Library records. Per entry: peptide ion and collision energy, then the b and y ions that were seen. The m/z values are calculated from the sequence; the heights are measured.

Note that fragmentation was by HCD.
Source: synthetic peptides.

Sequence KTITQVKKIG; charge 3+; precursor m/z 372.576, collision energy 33
-----
159.11  9 y3^2
189.12  36 y2
317.22  100 y3
343.23  14 b3
387.25  100 y7^2
443.79  23 y8^2
444.28  23 b4
445.31  95 y4
494.31  36 y9^2
544.38  45 y5
572.34  14 b5
672.44  18 y6
773.49  95 y7
799.50  18 b7
-----

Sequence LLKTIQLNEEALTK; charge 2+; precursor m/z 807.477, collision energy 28
-----
147.11  8 y1
227.18  8 b2
248.16  20 y2
355.27  12 b3
361.24  8 y3
432.28  12 y4
456.32  24 b4
561.32  8 y5
569.40  12 b5
690.37  4 y6
694.39  100 y12^2
697.46  12 b6
750.94  20 y13^2
804.41  20 y7
810.54  8 b7
917.49  24 y8
1045.55  40 y9
1158.64  32 y10
1253.71  4 b11
1259.68  52 y11
1366.79  4 b12
1387.78  12 y12
-----

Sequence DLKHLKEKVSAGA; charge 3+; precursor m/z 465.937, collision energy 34
-----
147.08  100 y2
218.11  10 y3
229.12  9 b2
247.64  4 b4^2
305.15  5 y4
357.21  13 b3
368.23  12 b6^2
395.23  9 y8^2
404.21  3 y5
432.75  2 b7^2
451.77  6 y9^2
494.27  16 b4
496.80  8 b8^2
520.30  45 y10^2
546.33  10 b9^2
584.35  43 y11^2
589.85  8 b10^2
607.36  16 b5
625.37  15 b11^2
640.89  7 y12^2
653.88  9 b12^2
661.35  19 y7
735.45  4 b6
789.45  13 y8
864.49  2 b7
902.53  7 y9
1039.59  2 y10
-----

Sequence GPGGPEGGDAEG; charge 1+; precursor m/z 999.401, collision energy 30
-----
155.08  18 b2
212.10  13 b3
269.12  24 b4
366.18  12 b5
495.22  86 b6
505.19  12 y6
552.24  31 b7
609.26  28 b8
724.29  70 b9
731.28  100 y8
788.31  46 y9
795.33  29 b10
845.33  16 y10
924.37  50 b11
942.38  39 y11
-----

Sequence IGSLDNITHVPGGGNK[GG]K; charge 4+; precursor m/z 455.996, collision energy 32
-----
147.11  6 y1
171.11  15 b2
252.15  2 y3^2
258.14  7 b3
280.66  3 y4^2
371.23  1 b4
386.21  28 y7^2
389.25  5 y2
435.74  2 y8^2
476.25  2 b9^2
486.26  3 b5
503.29  7 y3
504.27  3 y9^2
554.80  5 y10^2
560.32  7 y4
600.30  4 b6
611.34  6 y11^2
617.34  12 y5
659.84  3 b14^2
668.36  8 y12^2
674.36  18 y6
716.86  2 b15^2
725.87  27 y13^2
771.41  100 y7
782.42  5 y14^2
825.93  2 y15^2
870.48  11 y8
951.49  2 b9
1007.54  4 y9
1108.59  2 y10
-----